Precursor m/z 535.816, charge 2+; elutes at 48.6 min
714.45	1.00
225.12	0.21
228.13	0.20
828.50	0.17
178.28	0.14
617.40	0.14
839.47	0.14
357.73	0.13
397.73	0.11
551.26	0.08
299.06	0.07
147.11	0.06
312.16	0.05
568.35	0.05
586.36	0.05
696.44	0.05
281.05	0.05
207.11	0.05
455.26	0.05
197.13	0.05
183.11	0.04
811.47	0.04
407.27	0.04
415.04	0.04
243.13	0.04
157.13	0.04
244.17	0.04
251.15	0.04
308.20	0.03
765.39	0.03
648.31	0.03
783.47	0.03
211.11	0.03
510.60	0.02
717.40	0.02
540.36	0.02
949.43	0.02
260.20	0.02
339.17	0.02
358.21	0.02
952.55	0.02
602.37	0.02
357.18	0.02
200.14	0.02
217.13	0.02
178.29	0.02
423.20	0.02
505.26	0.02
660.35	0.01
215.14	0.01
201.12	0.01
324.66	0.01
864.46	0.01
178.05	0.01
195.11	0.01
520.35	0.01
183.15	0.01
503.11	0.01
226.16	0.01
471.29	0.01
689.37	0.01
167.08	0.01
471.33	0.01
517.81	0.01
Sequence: (ac)-SLNPPIFLK
Estimated confidence: 99%
Modified residues: acetylation on the N-terminus
Molecular formula: C52H83N11O13
Calculated monoisotopic mass: 1069.6172 Da
Matched intensity: 61%
Bonds covered: 8 of 8
Protein: tRNA-uridine aminocarboxypropyltransferase 1 (DTWD1, Q8N5C7)
Fragment assignments: y1 147.11, int(PP) 195.11, int(LN-CO) 200.14, a2 215.14, b2-H2O 225.12, int(LN) 228.13, b2 243.13, y2 260.20, int(PPI) 308.20, b3-H2O 339.17, b3 357.18, y6++ 357.73, int(PIF) 358.21, y3 407.27, int(PPIF) 455.26, y8++ 471.29, y4 520.35, int(PPIFL) 568.35, y5 617.40, y6 714.45, y7-NH3 811.47, y7 828.50

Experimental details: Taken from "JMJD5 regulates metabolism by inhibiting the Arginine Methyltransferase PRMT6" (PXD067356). The study covers Homo sapiens and Mus musculus. Protein digestion was performed with trypsin. Spectra were recorded on Orbitrap Fusion Lumos using HCD fragmentation.